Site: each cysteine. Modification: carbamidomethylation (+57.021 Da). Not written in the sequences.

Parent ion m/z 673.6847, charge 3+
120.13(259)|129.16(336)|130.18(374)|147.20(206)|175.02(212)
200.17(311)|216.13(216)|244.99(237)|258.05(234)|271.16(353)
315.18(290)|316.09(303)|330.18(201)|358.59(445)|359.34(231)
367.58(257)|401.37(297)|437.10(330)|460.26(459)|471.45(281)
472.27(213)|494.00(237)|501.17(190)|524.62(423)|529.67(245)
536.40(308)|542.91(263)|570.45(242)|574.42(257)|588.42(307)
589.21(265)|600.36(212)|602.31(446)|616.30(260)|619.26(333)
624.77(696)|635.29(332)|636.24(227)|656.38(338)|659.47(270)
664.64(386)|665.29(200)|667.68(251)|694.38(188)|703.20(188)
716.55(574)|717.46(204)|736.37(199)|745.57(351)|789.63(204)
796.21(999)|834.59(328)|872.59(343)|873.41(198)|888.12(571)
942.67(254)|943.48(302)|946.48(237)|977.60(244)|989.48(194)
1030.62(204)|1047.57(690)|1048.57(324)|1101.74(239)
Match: FPALTGTTEASAGVGAKPSEK
P(correct): 0.99
Monoisotopic mass: 2018.0320 Da; Error: +0.1 ppm; Intensity explained: 42%; Bond coverage: 14 of 20; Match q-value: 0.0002; Protein match: DNA ligase (ligA, A9VWA4); Position in protein: 63-83; Organism: Methylorubrum extorquens; Observed mass: 2018.032 Da; Residues the ladder does not order: G6-T8, G13-G15, P18-E20
Peak identities: {"y1": 147.20, "y4": 460.26, "y5": 588.42, "y6": 659.47, "y9": 872.59, "y9 2+": 437.10, "y10": 943.48, "y11": 1030.62, "y12": 1101.74, "y13 2+": 616.30, "y16 2+": 745.57, "y17 2+": 796.21, "y19 2+": 888.12, "y20 3+": 624.77, "b3": 316.09, "b8": 789.63, "b10": 989.48, "b12 2+": 574.42, "y1-H2O": 129.16, "y5-H2O": 570.45, "a4": 401.37, "y7 or b16 2+": 716.55, "Imm-F": 120.13, "y9 M+1": 873.41}

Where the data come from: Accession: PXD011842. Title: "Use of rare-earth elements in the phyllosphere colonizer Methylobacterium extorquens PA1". Material from Methylorubrum extorquens PA1 was analysed. Recorded for this sample: strain: PA1; material: bacterial cells. The proteins were cleaved with trypsin. The instrument in this experiment was Orbitrap Fusion; ions were fragmented by HCD. Fragments were measured at unit resolution, so match them within 0.5 m/z.